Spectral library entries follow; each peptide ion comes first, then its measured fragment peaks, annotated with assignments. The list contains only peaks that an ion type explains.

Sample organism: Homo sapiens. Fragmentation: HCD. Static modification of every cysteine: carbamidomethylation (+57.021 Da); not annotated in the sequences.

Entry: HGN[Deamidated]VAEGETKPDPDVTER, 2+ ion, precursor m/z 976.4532
1642.788:85 y15
1543.726:97 y14
1343.647:112 y12
1236.550:470 b12
1157.580:94 y10
1024.471:205 b10
967.449:184 precursor-H2O^2+
928.438:302 y8
907.924:221 y17^2+
879.415:253 y16^2+
822.401:157 y15^2+ 13C
821.901:126 y15^2+
795.330:82 b8
716.358:1000 y6
609.263:154 b6
504.278:224 y4
409.183:137 b4
310.115:205 b3
195.088:151 b2
175.119:176 y1
110.072:196 imm H
Chance of being right: 99%

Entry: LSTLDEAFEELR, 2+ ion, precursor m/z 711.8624
1309.632:136 y11
1222.606:343 y10
1121.563:394 y9
1008.460:1000 y8
893.435:590 y7
764.398:365 y6
693.358:463 y5
288.204:131 y2
284.162:462 b3-H2O
215.141:84 TL internal
201.123:66 b2
197.130:92 TL-H2O internal
187.145:360 TL-CO internal
175.120:101 y1
173.129:105 a2
Chance of being right: 99%

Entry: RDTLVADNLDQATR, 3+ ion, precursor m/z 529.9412
1003.479:88 y9
986.451:122 y9-NH3
932.445:126 y8
915.411:114 y8-NH3
885.441:554 b8
817.414:132 y7
771.399:491 b7
703.373:217 y6
656.373:286 b6
590.289:1000 y5
585.335:684 b5
557.341:176 a5
486.267:599 b4
475.262:547 y4
458.234:90 y4-NH3
347.203:218 y3
276.167:115 y2
175.119:212 y1
Chance of being right: 99%